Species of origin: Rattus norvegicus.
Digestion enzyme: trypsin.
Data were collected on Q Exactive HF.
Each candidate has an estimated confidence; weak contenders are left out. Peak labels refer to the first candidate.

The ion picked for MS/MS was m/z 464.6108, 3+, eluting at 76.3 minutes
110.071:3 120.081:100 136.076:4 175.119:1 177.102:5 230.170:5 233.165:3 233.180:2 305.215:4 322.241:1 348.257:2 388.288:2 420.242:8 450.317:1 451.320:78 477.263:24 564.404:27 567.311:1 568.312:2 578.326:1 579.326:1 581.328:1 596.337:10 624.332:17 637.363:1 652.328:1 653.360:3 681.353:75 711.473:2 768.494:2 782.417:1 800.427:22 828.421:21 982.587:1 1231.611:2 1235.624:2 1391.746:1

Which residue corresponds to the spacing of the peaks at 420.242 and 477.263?
The observed gap, 57.021, agrees with the residue mass of glycine (G), 57.021.

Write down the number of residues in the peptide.
Number of residues: 7.

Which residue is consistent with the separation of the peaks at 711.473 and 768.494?
The two peaks differ by 57.021; this matches glycine (G), residue mass 57.021.

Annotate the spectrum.
y1 = 451.320 | y2 = 564.404 | y3 = 711.473 | y4 = 768.494 | b1 = 420.242 | b2 = 477.263 | b3 = 624.332 | b4 = 681.353 | b5 = 828.421 | a3 = 596.337 | a4 = 653.360 | a5 = 800.427 | immonium F = 120.081 | intact tag = 305.215

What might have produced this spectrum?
{"[TMTpro]-DGFGFIK[TMTpro]": "99%"}

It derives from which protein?
Cold shock domain-containing protein E1 (Csde1, P18395), residues 358 to 364; number of other genes with the same peptide: 1.

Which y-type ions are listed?
y1, y2, y3 and y4.